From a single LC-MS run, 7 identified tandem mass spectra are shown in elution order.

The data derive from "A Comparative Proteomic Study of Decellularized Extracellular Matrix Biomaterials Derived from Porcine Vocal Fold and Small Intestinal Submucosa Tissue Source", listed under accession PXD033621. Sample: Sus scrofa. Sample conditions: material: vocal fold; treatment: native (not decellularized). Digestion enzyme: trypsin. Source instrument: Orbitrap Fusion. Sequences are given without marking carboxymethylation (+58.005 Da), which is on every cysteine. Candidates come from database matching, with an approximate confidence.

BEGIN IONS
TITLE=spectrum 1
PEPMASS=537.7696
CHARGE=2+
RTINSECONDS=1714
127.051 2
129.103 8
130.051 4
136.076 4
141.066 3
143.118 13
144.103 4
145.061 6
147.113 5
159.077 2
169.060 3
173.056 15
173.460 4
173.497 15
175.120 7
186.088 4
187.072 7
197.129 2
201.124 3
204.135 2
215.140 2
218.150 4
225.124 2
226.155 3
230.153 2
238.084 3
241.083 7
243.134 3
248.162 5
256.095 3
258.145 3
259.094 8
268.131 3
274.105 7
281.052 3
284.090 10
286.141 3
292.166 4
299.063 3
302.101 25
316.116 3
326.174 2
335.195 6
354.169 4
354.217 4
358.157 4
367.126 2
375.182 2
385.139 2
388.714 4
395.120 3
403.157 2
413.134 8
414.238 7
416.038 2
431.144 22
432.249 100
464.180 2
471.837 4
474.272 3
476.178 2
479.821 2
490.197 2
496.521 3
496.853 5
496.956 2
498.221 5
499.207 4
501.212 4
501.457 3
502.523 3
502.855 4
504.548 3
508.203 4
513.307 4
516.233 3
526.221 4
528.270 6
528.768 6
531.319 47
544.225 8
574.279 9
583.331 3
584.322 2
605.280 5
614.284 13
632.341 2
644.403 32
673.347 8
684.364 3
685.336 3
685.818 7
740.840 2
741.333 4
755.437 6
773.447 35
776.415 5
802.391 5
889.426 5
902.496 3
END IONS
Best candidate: DGEEIVPSTK (0.99)
Error: +0.5 ppm
Intensity explained: 62%
Bonds covered: 8 of 9
Measured neutral mass: 1073.525 Da
Annotation: 432.249 y4+, 531.319 y5+, 773.447 y7+, 644.403 y6+, 302.101 b3+, 431.144 b4+, 173.056 b2+, 284.090 b3-H2O+, 544.225 b5+, 129.103 y1-H2O+, 413.134 b4-H2O+, 259.094 int. EE, 274.105 a3+, 187.072 int. GE, 414.238 y4-H2O+, 241.083 int. EE-H2O, 335.195 y3+, 528.768 precursor-H2O++, 145.061 a2+, 755.437 y7-H2O+, 248.162 y2+, 147.113 y1+, 513.307 y5-H2O+, 526.221 b5-H2O+, 516.233 a5+, 243.134 int. EI, 316.116 int. GEE, 286.141 int. PST, 902.496 y8+, 268.131 int. PST-H2O, 225.124 int. EI-H2O, 230.153 y2-H2O+, 159.077 int. GE-CO, 197.129 int. VP, 215.140 int. EI-CO

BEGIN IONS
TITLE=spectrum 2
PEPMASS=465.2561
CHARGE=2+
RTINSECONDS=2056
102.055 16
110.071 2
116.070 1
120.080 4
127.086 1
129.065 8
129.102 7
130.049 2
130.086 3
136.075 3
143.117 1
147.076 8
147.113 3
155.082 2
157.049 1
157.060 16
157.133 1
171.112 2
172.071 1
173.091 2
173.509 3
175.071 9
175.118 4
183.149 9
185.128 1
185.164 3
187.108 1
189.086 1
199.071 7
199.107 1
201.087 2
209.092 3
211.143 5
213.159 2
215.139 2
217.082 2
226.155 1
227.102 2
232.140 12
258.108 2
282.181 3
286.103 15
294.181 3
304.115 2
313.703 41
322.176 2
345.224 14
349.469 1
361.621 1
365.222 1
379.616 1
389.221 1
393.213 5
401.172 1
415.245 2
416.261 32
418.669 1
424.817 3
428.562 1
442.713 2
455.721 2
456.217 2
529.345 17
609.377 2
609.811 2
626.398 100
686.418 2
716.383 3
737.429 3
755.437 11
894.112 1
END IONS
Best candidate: SSEPLALGR (0.99)
Error: -0.2 ppm
Intensity explained: 78%
Bonds covered: 7 of 8
Measured neutral mass: 928.498 Da
Annotation: 626.398 y6+, 313.703 y6++, 416.261 y4+, 529.345 y5+, 102.055 imm. E, 157.060 b2-H2O+, 286.103 b3-H2O+, 345.224 y3+, 232.140 y2+, 755.437 y7+, 183.149 int. PL-CO, 175.071 b2+, 147.076 a2+, 199.071 int. SE-H2O, 211.143 int. PL, 175.118 y1+, 282.181 int. PLA, 209.092 int. EP-H2O, 737.429 y7-H2O+, 609.377 y6-NH3+, 217.082 int. SE, 171.112 int. LG, 304.115 b3+, 227.102 int. EP, 189.086 int. SE-CO, 157.133 int. LA-CO, 185.128 int. LA, 199.107 int. EP-CO, 143.117 int. LG-CO

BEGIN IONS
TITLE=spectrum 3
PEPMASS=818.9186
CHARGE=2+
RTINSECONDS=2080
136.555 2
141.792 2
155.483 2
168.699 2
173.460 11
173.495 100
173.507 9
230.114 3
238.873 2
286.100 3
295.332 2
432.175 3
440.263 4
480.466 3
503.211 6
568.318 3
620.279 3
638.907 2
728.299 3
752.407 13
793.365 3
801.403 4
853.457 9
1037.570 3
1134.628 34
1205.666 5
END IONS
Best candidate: DSTQAPAITPQSPPAR (0.90)
Error: +0.6 ppm
Intensity explained: 34%
Bonds covered: 6 of 15
Measured neutral mass: 1635.823 Da
Annotation: 1134.628 y11+, 752.407 y7+, 853.457 y8+, 503.211 b5+, 1205.666 y12+, 440.263 y4+, 1037.570 y10+, 286.100 b3-H2O+, 432.175 b4+

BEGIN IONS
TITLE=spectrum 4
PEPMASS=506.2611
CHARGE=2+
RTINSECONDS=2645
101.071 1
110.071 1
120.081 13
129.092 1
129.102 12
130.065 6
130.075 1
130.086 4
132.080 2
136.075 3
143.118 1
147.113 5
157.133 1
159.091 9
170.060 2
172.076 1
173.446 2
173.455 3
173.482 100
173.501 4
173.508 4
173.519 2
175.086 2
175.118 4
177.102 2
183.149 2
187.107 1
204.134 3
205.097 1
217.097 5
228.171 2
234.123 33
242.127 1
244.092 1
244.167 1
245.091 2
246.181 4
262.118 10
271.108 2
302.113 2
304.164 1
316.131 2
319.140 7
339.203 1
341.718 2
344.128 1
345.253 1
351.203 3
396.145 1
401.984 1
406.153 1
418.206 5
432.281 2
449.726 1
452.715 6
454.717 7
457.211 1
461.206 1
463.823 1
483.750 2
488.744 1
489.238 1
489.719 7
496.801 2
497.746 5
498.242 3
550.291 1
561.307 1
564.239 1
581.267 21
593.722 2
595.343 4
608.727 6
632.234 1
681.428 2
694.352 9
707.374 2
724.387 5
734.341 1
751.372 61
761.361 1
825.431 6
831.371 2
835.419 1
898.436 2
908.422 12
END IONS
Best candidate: WTEYSVVK (0.90)
Error: +0.3 ppm
Intensity explained: 13%
Bonds covered: 7 of 7
Measured neutral mass: 1010.508 Da
Annotation: 129.102 y1-H2O+, 159.091 imm. W, 825.431 y7+, 724.387 y6+, 147.113 y1+, 497.746 precursor-NH3++, 130.086 y1-NH3+, 246.181 y2+, 595.343 y5+, 136.075 imm. Y, 228.171 y2-H2O+, 432.281 y4+, 345.253 y3+
Probably co-isolated: NFGLYNER [z=2] - 175.118 y1+, 262.118 b2+, 304.164 y2+, 319.140 b3+, 418.206 y3+, 581.267 y4+, 694.352 y5+, 751.372 y6+, 898.436 y7+

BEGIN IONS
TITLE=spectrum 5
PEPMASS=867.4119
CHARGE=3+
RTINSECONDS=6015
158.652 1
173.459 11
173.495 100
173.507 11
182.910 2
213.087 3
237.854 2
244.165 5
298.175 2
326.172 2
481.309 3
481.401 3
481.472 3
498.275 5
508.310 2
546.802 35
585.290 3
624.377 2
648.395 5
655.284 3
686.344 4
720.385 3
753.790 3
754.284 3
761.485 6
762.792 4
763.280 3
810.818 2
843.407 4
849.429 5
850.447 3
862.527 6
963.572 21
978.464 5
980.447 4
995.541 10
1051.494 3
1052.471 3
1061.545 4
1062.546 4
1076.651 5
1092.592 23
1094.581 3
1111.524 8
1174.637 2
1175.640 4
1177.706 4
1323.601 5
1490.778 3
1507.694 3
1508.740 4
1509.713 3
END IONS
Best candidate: TFHETLNCCGSNTLTTLTTSVLK (0.90)
Error: -0.3 ppm
Intensity explained: 17%
Bonds covered: 7 of 22
Measured neutral mass: 2599.214 Da
Annotation: 963.572 y9+, 862.527 y8+, 761.485 y7+, 1076.651 y10+, 648.395 y6+, 762.792 b13++, 843.407 b7+, 1177.706 y11+, 754.284 b13-NH3++, 753.790 b13-H2O++, 810.818 b14-NH3++

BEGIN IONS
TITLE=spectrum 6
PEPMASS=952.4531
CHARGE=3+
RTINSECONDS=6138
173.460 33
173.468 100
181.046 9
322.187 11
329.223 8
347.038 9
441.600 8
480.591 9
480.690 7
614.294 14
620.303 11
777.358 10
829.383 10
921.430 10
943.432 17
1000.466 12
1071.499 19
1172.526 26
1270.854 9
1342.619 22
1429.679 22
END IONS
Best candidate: ASFTNVTETQFTVSGLTQNSQYEFR (0.90)
Error: -1.2 ppm
Intensity explained: 40%
Bonds covered: 9 of 24
Measured neutral mass: 2854.337 Da
Annotation: 1172.526 y9+, 1342.619 y11+, 1429.679 y12+, 1071.499 y8+, 943.432 y7+, 614.294 y4+, 620.303 b6+, 322.187 y2+, 829.383 y6+

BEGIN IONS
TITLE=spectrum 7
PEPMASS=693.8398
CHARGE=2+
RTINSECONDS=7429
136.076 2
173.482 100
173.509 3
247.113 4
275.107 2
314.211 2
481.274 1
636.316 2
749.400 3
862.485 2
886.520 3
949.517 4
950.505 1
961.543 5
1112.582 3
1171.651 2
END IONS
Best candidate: CLYSLINEAFR (0.90)
Error: +0.1 ppm
Intensity explained: 15%
Bonds covered: 5 of 10
Measured neutral mass: 1385.665 Da
Annotation: 949.517 y8+, 247.113 a2+, 749.400 y6+, 1112.582 y9+, 636.316 y5+, 275.107 b2+, 136.076 imm. Y, 862.485 y7+